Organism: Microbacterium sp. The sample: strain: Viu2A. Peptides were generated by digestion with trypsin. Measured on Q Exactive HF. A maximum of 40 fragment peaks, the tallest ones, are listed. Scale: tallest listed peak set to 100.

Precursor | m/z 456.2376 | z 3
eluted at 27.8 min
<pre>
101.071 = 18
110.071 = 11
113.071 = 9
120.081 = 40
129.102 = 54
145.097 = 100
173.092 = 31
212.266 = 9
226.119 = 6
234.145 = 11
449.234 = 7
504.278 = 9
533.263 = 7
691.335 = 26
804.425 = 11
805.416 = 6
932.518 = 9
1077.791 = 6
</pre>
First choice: TAFDKLNQSQSK
Est. probability: 0.99
PTMs: none
Calculated mass: 1365.6888 Da
Precursor mass error: +1.6 ppm
Intensity explained: 85%
Ions assigned: y2 at 234.145; y4 at 449.234; y6 at 691.335; y7 at 804.425; y8 at 932.518; b2 at 173.092; y1-H2O at 129.102; a2 at 145.097; internal FDKL at 504.278; immonium Q at 101.071; immonium F at 120.081